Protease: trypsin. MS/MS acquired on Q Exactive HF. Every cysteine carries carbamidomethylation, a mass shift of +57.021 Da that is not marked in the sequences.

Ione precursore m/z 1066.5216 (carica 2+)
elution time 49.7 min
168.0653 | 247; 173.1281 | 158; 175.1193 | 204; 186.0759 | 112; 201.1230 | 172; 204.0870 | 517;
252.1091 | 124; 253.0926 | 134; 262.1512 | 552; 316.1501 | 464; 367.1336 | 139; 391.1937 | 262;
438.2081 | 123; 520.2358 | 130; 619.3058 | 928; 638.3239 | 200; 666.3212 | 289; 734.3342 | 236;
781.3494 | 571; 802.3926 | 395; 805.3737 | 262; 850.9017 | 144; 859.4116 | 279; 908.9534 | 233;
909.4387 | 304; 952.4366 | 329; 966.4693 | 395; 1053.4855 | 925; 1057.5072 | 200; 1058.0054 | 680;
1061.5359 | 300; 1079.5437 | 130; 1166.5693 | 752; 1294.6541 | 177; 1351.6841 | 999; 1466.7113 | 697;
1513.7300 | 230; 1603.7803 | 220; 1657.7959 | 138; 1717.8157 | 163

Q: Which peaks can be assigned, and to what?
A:
173.1281 a2
175.1193 y1
201.1230 b2
252.1091 internal NH
253.0926 internal HD
262.1512 y2
316.1501 b3
367.1336 internal NHD
391.1937 y3
438.2081 internal HDGK
520.2358 y4
619.3058 y5
638.3239 a6
666.3212 b6
734.3342 y6
781.3494 b7
802.3926 y14^2
805.3737 y7
850.9017 y15-NH3^2
859.4116 y15^2
908.9534 y16^2
952.4366 y8
966.4693 b9
1053.4855 y9
1057.5072 prec-H2O^2
1058.0054 prec-NH3^2
1061.5359 b10-H2O
1079.5437 b10
1166.5693 y10
1294.6541 y11
1351.6841 y12
1466.7113 y13
1513.7300 b14
1603.7803 y14
1717.8157 y15

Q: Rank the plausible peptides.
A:
1. SLDVNHDGKITFADVEESR	0.99

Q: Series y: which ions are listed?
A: y1, y2, y3, y4, y5, y6, y7, y8, y9, y10, y11, y12, y13, y14, y15 and y16.